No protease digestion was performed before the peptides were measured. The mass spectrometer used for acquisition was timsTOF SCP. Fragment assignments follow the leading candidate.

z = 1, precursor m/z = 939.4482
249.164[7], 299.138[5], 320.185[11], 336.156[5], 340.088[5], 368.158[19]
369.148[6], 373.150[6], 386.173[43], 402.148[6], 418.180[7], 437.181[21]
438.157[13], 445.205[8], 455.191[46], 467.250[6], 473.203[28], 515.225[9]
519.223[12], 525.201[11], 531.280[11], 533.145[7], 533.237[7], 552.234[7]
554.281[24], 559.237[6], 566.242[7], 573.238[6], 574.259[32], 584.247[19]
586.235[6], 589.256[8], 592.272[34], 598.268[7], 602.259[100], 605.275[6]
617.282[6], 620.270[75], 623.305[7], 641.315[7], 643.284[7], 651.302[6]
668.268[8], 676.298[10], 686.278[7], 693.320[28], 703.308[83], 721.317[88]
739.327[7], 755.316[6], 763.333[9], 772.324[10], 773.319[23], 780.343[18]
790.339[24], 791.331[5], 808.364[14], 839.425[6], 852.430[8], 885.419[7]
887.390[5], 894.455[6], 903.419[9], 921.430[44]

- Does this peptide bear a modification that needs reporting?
  No, there is none to report.

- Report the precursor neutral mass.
  938.441 Da [(m/z − 1.00728) × 1].

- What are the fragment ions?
    320.185 y3 +TSL
  467.250 y4 +F
  554.281 y5 +S
  641.315 y6 +S
  852.430 y8 +PN
  299.138 b3 +SPN
  386.173 b4 +S
  473.203 b5 +S
  620.270 b6 +F
  721.317 b7 +T
  808.364 b8 +S
  623.305 y6-H2O
  368.158 b4-H2O
  369.148 b4-NH3
  455.191 b5-H2O
  602.259 b6-H2O
  703.308 b7-H2O
  790.339 b8-H2O
  791.331 b8-NH3
  445.205 a5
  592.272 a6
  693.320 a7
  921.430 p-H2O
  336.156 internal-SFT
  533.237 internal-PNSSF

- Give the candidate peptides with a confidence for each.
  1) SPNSSFTSL (99%)

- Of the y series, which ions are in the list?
  y3, y4, y5, y6 and y8.